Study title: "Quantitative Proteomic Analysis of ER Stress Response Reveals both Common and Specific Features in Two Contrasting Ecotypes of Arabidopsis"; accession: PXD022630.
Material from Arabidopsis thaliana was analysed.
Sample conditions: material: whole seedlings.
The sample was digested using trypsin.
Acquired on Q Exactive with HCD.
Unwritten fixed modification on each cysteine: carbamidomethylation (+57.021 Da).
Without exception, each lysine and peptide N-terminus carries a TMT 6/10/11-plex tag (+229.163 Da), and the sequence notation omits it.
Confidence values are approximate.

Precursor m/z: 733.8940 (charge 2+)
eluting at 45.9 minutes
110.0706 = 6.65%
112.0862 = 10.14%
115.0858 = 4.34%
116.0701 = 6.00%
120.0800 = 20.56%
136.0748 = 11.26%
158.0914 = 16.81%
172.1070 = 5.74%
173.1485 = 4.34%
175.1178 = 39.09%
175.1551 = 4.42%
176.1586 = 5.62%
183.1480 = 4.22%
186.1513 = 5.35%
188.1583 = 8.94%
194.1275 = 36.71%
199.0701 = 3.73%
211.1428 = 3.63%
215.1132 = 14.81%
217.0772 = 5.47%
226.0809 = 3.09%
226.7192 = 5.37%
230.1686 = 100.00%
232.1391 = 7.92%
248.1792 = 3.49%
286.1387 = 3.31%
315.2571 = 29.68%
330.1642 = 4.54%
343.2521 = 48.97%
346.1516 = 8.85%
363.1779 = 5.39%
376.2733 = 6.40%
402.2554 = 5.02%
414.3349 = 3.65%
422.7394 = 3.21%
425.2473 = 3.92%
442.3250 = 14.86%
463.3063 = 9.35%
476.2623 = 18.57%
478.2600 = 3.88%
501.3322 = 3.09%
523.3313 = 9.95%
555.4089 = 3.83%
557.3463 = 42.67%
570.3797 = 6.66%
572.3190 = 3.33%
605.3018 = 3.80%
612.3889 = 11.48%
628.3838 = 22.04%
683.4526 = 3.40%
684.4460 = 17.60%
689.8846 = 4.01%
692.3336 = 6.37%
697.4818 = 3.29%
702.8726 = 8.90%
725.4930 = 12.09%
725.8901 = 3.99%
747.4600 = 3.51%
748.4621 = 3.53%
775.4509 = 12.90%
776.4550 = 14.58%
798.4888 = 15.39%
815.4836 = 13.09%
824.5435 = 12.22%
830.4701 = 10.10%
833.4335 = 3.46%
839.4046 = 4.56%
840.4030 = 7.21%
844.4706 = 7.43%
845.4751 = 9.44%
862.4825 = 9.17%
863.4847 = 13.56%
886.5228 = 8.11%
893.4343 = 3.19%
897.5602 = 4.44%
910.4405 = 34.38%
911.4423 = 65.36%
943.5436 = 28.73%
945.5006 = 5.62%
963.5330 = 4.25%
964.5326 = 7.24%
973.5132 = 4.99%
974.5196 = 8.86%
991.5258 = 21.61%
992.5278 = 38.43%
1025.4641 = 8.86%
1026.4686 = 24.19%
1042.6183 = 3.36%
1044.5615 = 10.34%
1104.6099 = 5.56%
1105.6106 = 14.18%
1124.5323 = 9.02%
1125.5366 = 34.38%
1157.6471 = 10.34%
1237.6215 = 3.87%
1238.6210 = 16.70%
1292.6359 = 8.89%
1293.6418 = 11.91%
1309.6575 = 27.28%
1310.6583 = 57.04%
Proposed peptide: LVDAFSELMGR
Confidence: 99%
Precursor mass error: -4.6 ppm
Fragment matches: 175.1178 -> y_1, 232.1391 -> y_2, 363.1779 -> y_3, 476.2623 -> y_4, 605.3018 -> y_5, 692.3336 -> y_6, 839.4046 -> y_7, 910.4405 -> y_8, 1025.4641 -> y_9, 1124.5323 -> y_10, 343.2521 -> b_1, 442.3250 -> b_2, 557.3463 -> b_3, 628.3838 -> b_4, 775.4509 -> b_5, 862.4825 -> b_6, 991.5258 -> b_7, 1104.6099 -> b_8, 158.0914 -> y_1-NH3, 215.1132 -> y_2-NH3, 346.1516 -> y_3-NH3, 844.4706 -> b_6-H2O, 973.5132 -> b_7-H2O, 315.2571 -> a_1, 747.4600 -> a_5, 963.5330 -> a_7, 286.1387 -> internal-VDA, 330.1642 -> internal-SEL, 112.0862 -> imm. R-NH3, 120.0800 -> imm. F, 230.1686 -> tag ion